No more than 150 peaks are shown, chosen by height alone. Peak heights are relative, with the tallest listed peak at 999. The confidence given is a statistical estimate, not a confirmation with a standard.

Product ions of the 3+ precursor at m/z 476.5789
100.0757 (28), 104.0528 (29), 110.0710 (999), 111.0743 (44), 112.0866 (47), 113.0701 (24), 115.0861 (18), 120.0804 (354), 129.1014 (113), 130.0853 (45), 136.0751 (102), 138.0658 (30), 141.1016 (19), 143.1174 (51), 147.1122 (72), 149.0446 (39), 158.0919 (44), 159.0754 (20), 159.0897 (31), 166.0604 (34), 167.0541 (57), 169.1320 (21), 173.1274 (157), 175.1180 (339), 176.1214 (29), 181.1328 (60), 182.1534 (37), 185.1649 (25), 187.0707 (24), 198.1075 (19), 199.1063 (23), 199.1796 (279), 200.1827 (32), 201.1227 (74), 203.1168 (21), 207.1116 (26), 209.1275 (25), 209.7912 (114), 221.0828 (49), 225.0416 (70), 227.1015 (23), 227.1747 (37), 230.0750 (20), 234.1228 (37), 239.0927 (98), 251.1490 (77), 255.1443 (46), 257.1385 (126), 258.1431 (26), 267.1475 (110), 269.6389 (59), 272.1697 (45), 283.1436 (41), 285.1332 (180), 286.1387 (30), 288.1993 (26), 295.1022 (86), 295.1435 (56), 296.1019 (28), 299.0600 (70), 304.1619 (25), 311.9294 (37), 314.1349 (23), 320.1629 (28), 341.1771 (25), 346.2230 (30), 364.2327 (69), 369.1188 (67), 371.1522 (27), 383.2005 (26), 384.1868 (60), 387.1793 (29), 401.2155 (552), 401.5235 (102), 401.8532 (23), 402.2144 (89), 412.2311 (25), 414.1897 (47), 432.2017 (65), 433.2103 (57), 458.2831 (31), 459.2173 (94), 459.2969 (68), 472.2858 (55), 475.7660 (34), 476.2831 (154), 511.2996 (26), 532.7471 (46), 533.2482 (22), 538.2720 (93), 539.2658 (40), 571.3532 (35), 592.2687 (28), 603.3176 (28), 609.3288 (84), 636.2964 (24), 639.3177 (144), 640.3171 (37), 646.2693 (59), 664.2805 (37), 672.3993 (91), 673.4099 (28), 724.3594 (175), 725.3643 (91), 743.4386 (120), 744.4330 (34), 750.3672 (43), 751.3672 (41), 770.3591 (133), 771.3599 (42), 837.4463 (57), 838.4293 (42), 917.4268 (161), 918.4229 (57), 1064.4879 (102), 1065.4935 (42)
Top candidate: LLHFFMTHPER (very high)
Mods: none; Chemical formula: C67H98N18O15S; Error: -2.2 ppm; Cleavages seen: 9 of 10; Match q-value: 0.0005; Residues the ladder does not order: none
Peak labels:
- imm. M, 104.0528
- imm. H, 110.0710
- imm. H iso1, 111.0743
- imm. R-NH3, 112.0866
- imm. F, 120.0804
- y1-NH3, 158.0919
- y1, 175.1180
- y1 iso1, 176.1214
- internal-PE-CO, 199.1063
- a2, 199.1796
- a2 iso1, 200.1827
- internal-PE, 227.1015
- b2, 227.1747
- internal-LH, 251.1490
- internal-HF-CO, 257.1385
- internal-HF-CO iso1, 258.1431
- internal-FF-CO, 267.1475
- y4²⁺, 269.6389
- internal-HF, 285.1332
- internal-HF iso1, 286.1387
- internal-FF, 295.1435
- y2, 304.1619
- y5²⁺, 320.1629
- b3-H2O, 346.2230
- b3, 364.2327
- y3-H2O, 383.2005
- y3-NH3, 384.1868
- y3, 401.2155
- internal-HFF, 432.2017
- y7²⁺, 459.2173
- b4, 511.2996
- y8²⁺, 532.7471
- y8²⁺ iso1, 533.2482
- y4, 538.2720
- y9-H2O²⁺, 592.2687
- y5, 639.3177
- y5 iso1, 640.3171
- y6, 770.3591
- y6 iso1, 771.3599
- y7, 917.4268
- y7 iso1, 918.4229
- y8, 1064.4879
- y8 iso1, 1065.4935

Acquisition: The sample was digested using trypsin. Measured on Q Exactive HF-X.